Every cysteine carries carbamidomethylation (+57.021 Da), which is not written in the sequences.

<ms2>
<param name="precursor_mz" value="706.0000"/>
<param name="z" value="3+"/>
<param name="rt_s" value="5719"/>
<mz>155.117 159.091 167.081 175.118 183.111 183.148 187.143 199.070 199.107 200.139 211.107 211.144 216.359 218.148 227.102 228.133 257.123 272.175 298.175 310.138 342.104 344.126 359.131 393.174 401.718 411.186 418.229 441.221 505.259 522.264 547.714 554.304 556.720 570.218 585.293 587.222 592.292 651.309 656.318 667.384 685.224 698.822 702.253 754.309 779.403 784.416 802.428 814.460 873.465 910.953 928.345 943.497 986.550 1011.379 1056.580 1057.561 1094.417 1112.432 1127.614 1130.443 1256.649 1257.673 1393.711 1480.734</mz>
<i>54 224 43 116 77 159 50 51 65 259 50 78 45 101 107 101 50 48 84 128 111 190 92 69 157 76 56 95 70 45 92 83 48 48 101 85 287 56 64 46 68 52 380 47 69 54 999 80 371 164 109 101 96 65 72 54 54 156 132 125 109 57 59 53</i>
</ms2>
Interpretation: WGDPMDPETTLAPLSSAEAK
Estimated probability: 0.99
Close rivals: -
Modifications: none | Elemental formula: C92H142N22O33S | Explained intensity: 61% | Species: Streptococcus mutans | Observed mass: 2114.978 Da | Residues the ladder does not order: W1-D3, P4-M5, P7-E8, P13-L14, A17-E18, A19-K20
Peaks accounted for: 802.428 is y8; 702.253 is b6; 873.465 is y9; 592.292 is y6; 200.139 is y2-H2O; 159.091 is imm. W; 344.126 is DPM internal; 183.148 is PL-CO internal; 401.718 is y8(2+); 1112.432 is b10-H2O; 1130.443 is b10; 928.345 is b8; 227.102 is PE internal; 218.148 is y2; 986.550 is y10; 359.131 is b3; 587.222 is b5; 298.175 is PLS internal; 211.144 is PL internal; 505.259 is y5; 199.107 is PE-CO internal; 1011.379 is b9-H2O; 418.229 is y4; 784.416 is y8-H2O; 570.218 is PMDPE internal
Probably co-isolated: NLDTAGAQQTPGWSHEALEFLIHER (4+), giving 175.118 is y1; 228.133 is b2; 441.221 is y3; 554.304 is y4; 667.384 is y5; 814.460 is y6; 943.497 is y7; 1056.580 is y8; 1127.614 is y9; 1393.711 is y11

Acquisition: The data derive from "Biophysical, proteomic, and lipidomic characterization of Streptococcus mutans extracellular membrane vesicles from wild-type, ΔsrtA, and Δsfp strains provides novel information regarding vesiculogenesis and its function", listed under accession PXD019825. The sample derives from Streptococcus mutans serotype C. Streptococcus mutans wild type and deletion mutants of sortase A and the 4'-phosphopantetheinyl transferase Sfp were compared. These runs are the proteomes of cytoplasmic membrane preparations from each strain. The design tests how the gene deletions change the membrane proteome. Conditions of this sample: material: cytoplasmic membrane; medium: Terleckyj defined medium; genotype: srtA deletion. The digestion used trypsin. The peptides were measured on Q Exactive HF.